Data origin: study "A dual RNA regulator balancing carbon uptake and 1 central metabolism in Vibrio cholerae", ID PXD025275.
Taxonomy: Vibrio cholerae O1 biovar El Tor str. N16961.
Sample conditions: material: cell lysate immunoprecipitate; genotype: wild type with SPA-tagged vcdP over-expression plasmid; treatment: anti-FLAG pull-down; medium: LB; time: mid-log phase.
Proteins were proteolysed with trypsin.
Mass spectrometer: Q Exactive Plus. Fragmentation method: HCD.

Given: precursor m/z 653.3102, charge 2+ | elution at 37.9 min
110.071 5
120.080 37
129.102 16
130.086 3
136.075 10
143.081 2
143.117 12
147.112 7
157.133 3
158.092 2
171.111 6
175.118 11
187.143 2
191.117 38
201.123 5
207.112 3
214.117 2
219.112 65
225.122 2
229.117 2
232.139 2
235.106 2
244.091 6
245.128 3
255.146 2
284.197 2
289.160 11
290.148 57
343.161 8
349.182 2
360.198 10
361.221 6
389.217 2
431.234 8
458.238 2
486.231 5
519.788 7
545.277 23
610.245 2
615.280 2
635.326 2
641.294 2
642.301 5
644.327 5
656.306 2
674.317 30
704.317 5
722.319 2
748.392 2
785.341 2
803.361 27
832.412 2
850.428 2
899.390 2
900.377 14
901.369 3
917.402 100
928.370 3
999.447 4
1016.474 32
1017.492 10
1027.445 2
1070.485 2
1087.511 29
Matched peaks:
| m/z | ion |
|---|---|
| 175.118 | y1 +R |
| 232.139 | y2 +G |
| 289.160 | y3 +G |
| 360.198 | y4 +A |
| 431.234 | y5 +A |
| 545.277 | y6 +N |
| 674.317 | y7 +E |
| 803.361 | y8 +E |
| 917.402 | y9 +N |
| 1016.474 | y10 +V |
| 1087.511 | y11 +A |
| 219.112 | b2 +AF |
| 290.148 | b3 +A |
| 389.217 | b4 +V |
| 158.092 | y1-NH3 |
| 656.306 | y7-H2O |
| 899.390 | y9-H2O |
| 900.377 | y9-NH3 |
| 1070.485 | y11-NH3 |
| 486.231 | b5-NH3 |
| 615.280 | b6-NH3 |
| 999.447 | b10-H2O |
| 191.117 | a2 |
| 361.221 | a4 |
| 143.081 | int AA |
| 143.117 | int AV-CO |
| 171.111 | int AV |
| 214.117 | int VN |
| 244.091 | int NE |
| 343.161 | int VNE |
| 120.080 | Imm-F |
Possible peptides:
  AFAVNEENAAGGR | 99%
Mods: none; Formula: C54H84N18O20; Error: -3.9 ppm; Backbone bonds with an ion: 11 of 12; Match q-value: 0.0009; Organism: Vibrio cholerae; Stretches of unproven order: A1-F2